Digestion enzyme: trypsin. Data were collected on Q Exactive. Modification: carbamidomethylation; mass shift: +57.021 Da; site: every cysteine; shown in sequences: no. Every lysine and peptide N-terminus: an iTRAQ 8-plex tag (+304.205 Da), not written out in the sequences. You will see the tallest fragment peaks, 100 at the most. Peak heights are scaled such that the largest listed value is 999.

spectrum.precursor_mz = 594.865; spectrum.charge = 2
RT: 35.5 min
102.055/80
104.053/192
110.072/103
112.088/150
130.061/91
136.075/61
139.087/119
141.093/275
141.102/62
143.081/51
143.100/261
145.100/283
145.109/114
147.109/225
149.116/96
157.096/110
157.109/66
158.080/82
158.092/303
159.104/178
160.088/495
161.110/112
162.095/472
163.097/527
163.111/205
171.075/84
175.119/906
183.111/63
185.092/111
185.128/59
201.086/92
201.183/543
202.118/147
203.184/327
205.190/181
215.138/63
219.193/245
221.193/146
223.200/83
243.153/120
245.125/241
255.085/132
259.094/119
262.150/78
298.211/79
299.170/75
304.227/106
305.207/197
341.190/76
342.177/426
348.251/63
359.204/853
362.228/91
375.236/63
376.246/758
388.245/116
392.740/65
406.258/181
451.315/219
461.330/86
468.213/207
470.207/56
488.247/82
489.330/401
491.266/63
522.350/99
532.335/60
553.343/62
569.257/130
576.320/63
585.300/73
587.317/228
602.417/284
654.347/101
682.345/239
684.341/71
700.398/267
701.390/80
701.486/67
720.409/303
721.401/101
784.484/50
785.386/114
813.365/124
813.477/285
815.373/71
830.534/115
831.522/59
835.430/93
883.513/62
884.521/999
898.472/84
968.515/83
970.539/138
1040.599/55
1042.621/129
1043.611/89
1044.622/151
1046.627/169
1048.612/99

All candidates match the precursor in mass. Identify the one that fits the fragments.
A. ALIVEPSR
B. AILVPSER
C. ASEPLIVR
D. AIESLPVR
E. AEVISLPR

A, namely ALIVEPSR. The b and y ions that match come to 12 for A, 9 for B, 3 for C, 5 for D and 3 for E.

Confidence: 0.99
Ion assignments: 175.12 = y1, 359.20 = y3, 376.25 = b1, 342.18 = y3-NH3, 489.33 = b2, 158.09 = y1-NH3, 813.48 = y7, 602.42 = b3, 700.40 = y6, 245.13 = y2-NH3, 587.32 = y5, 112.09 = imm. R-NH3, 830.53 = b5, 488.25 = y4, 102.06 = imm. E, 262.15 = y2, 341.19 = y3-H2O, 701.49 = b4, 157.11 = y1-H2O, 348.25 = a1